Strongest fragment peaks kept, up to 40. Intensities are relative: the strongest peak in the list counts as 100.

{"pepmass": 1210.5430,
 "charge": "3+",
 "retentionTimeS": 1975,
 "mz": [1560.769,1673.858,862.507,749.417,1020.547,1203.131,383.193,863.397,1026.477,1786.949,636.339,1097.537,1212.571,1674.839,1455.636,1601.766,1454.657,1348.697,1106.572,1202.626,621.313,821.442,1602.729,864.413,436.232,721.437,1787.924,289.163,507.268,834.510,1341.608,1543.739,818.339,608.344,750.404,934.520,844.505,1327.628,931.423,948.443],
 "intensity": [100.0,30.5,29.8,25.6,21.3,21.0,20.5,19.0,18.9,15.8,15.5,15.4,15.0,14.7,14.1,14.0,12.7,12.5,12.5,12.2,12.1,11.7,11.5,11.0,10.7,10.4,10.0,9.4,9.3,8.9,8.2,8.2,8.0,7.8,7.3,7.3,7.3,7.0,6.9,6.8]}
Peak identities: 289.16 -> y2; 436.23 -> y3; 507.27 -> y4; 621.31 -> y5; 1026.48 -> y8; 1454.66 -> y12; 948.44 -> b8; 818.34 -> b7-NH3; 931.42 -> b8-NH3
Putative peptide: YSLDQNNIYQQANSFNQFNENAYNQNAFNR - 90%
Mods: none
Elemental formula: C157H221N47O54
Precursor error: +2.2 ppm
Share of listed intensity explained: 15%
Backbone bonds with an ion: 7 of 29
Observed mass: 3628.607 Da

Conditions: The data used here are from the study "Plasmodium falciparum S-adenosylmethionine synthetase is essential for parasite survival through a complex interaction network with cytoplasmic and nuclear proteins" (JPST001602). The proteins underwent trypsin digestion. Fragmented by HCD.